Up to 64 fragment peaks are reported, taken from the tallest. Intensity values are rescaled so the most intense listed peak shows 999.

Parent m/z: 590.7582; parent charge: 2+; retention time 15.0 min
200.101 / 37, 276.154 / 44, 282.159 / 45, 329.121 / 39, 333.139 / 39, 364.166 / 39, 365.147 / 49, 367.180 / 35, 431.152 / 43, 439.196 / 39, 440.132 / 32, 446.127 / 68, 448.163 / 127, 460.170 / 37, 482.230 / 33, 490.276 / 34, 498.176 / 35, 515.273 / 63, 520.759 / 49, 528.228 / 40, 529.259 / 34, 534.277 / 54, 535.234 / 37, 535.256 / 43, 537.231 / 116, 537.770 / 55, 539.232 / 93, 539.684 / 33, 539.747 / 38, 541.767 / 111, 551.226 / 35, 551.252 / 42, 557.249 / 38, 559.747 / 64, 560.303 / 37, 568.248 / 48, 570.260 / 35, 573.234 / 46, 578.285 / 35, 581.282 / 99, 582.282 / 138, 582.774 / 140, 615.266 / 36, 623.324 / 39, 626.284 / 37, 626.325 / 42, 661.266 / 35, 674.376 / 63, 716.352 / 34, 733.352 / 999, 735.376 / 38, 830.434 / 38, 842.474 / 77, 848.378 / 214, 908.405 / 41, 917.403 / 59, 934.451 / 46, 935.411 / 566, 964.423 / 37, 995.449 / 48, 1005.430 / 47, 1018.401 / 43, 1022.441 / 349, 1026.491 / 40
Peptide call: [Carbamidomethyl]-TSSDPTC[Carbamidomethyl]VEK
Conf.: strong
Elemental formula: C46H77N13O21S; Calculated monoisotopic mass: 1179.5078 Da; Bonds covered: 6 of 9; Protein's organism: Homo sapiens; Observed mass: 1179.502 Da
Fragment assignments: 276.154 -> y2; 333.139 -> b3; 367.180 -> y6²⁺; 448.163 -> b4; 535.256 -> y4; 733.352 -> y6; 848.378 -> y7; 917.403 -> y8-H2O; 935.411 -> y8; 1022.441 -> y9

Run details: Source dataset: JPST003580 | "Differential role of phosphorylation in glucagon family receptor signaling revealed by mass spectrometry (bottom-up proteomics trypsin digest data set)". Taxonomy: Homo sapiens. Enzyme used for proteolysis: trypsin.